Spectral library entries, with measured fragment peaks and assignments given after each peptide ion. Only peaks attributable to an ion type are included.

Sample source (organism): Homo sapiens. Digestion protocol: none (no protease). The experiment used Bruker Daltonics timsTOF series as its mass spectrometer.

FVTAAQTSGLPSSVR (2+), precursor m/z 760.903
peak 247.138 56 = b2
peak 330.173 77 = b3-H2O
peak 372.182 54 = internal TAAQ
peak 401.210 74 = b4-H2O
peak 402.220 35 = b4-H2O M+1
peak 419.221 71 = b4
peak 462.262 36 = a5
peak 472.246 83 = b5-H2O
peak 490.260 181 = b5
peak 507.271 39 = y10-H2O++
peak 545.299 754 = y5
peak 618.318 172 = b6
peak 629.326 111 = y13-NH3++
peak 658.382 141 = y6
peak 687.359 45 = y14++
peak 691.371 32 = a7
peak 701.356 80 = b7-H2O
peak 715.405 563 = y7
peak 719.367 111 = b7
peak 788.399 32 = b8-H2O
peak 802.436 715 = y8
peak 806.403 71 = b8
peak 863.420 65 = b9
peak 885.476 57 = y9-H2O
peak 903.482 999 = y9
peak 958.492 81 = b10-H2O
peak 959.473 33 = b10-NH3
peak 976.495 184 = b10
peak 1013.529 59 = y10-H2O
peak 1031.545 600 = y10
peak 1102.579 443 = y11
peak 1173.615 243 = y12
peak 1257.632 38 = y13-NH3
peak 1274.656 364 = y13
peak 1275.676 56 = y13 M+1
peak 1520.796 591 = p
Assignment confidence: 99%

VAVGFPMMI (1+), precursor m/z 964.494
peak 229.097 81 = internal PM
peak 302.143 25 = internal GFP
peak 304.161 79 = internal VGF
peak 327.199 61 = b4
peak 360.135 186 = internal PMM
peak 375.199 150 = internal AVGF
peak 394.178 54 = y3
peak 433.186 37 = internal GFPM
peak 446.271 152 = a5
peak 456.251 22 = b5-H2O
peak 474.266 111 = b5
peak 491.231 999 = y4
peak 507.208 29 = internal FPMM
peak 543.324 37 = a6
peak 571.318 62 = b6
peak 638.298 184 = y5
peak 674.362 55 = a7
peak 695.319 63 = y6
peak 702.357 96 = b7
peak 794.390 90 = y7
peak 805.410 27 = a8
peak 815.390 22 = b8-H2O
peak 833.402 80 = b8
peak 865.421 17 = y8
Assignment confidence: 99%

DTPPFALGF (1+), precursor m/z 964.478
peak 316.162 27 = internal PFA
peak 342.174 43 = internal PPF
peak 383.188 11 = a4
peak 411.184 11 = b4
peak 413.215 168 = internal PPFA
peak 429.243 16 = internal PFAL
peak 526.297 152 = internal PPFAL
peak 540.243 22 = b5-H2O
peak 583.312 76 = internal PPFALG
peak 611.279 80 = b6-H2O
peak 629.289 191 = b6
peak 651.345 81 = y6
peak 714.377 64 = a7
peak 724.359 108 = b7-H2O
peak 742.371 185 = b7
peak 748.397 999 = y7
peak 771.396 19 = a8
peak 781.381 29 = b8-H2O
peak 799.396 61 = b8
peak 946.464 31 = p-H2O
Assignment confidence: 99%

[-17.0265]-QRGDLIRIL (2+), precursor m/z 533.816
peak 401.270 21 = y3
peak 423.160 24 = b4-NH3
peak 440.205 36 = b4
peak 514.366 16 = y4
peak 524.814 17 = p-H2O++
peak 553.265 33 = b5
peak 627.451 68 = y5
peak 666.352 40 = b6
peak 742.482 13 = y6
peak 799.498 37 = y7
peak 804.442 21 = b7-H2O
peak 805.428 55 = b7-NH3
peak 822.462 19 = b7
peak 918.518 19 = b8-NH3
peak 938.574 24 = y8-NH3
peak 955.569 27 = y8
peak 1066.626 999 = p
Assignment confidence: 99%

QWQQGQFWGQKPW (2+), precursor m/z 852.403
peak 298.120 111 = b2-NH3
peak 302.143 323 = y2
peak 425.195 210 = b3-H2O
peak 426.180 123 = b3-NH3
peak 430.236 235 = y3
peak 443.200 216 = b3
peak 554.238 187 = b4-NH3
peak 558.286 101 = y4
peak 611.260 115 = b5-NH3
peak 615.320 541 = y5
peak 628.278 145 = b5
peak 739.311 212 = b6-NH3
peak 756.344 137 = b6
peak 801.396 447 = y6
peak 843.399 559 = p-H2O++
peak 886.386 293 = b7-NH3
peak 948.461 301 = y7
peak 1072.448 143 = b8-NH3
peak 1076.515 98 = y8
peak 1089.493 162 = b8
peak 1133.545 412 = y9
peak 1261.600 320 = y10
peak 1384.643 93 = b11-H2O
peak 1389.666 150 = y11
peak 1402.652 151 = b11
peak 1575.766 204 = y12
peak 1703.793 999 = p
Assignment confidence: 99%

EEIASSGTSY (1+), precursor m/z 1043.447
peak 259.088 243 = b2
peak 333.134 249 = internal SSGT
peak 372.170 288 = b3
peak 409.165 181 = y4-H2O
peak 443.206 395 = b4
peak 496.195 422 = y5-H2O
peak 512.223 258 = b5-H2O
peak 514.215 342 = y5
peak 530.235 172 = b5
peak 583.222 466 = y6-H2O
peak 599.266 545 = b6-H2O
peak 601.248 999 = y6
peak 617.265 355 = b6
peak 654.271 493 = y7-H2O
peak 656.277 401 = b7-H2O
peak 672.274 709 = y7
peak 674.293 335 = b7
peak 757.332 309 = b8-H2O
peak 767.358 191 = y8-H2O
peak 775.340 849 = b8
peak 785.358 171 = y8
peak 844.373 736 = b9-H2O
peak 862.366 373 = b9
peak 1025.443 399 = p-H2O
Assignment confidence: 99%